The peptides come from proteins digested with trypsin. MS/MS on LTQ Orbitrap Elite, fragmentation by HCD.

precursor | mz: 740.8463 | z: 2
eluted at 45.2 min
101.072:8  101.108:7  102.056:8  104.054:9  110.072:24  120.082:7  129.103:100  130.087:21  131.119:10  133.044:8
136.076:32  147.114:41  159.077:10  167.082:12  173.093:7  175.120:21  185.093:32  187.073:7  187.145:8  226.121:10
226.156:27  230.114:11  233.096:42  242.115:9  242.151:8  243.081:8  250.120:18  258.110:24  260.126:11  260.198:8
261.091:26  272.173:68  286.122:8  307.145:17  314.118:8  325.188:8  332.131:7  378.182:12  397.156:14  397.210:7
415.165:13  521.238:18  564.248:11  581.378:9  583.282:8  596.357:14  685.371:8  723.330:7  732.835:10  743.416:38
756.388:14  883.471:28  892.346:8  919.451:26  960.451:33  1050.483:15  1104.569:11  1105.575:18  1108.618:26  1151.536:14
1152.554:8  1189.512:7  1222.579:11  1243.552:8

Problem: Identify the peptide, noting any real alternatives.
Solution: KYNDPLADADAC(cam)K
Assignment confidence: 99%
Competing matches: -

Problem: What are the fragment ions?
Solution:
129.103	y1-H2O
147.114	y1
960.451	y9
136.076	imm Y
130.087	y1-NH3
521.238	b4
307.145	y2
378.182	y3
564.248	y5
133.044	imm C(cam)
101.108	a1
1189.512	y11
Probably mixed in: EMATMYC(cam)HQALK (2+, m/z 741.83): y2 260.198, b2 261.091, b3 332.131, y5 596.357, y6 756.388, y7 919.451, y9 1151.536, y10 1222.579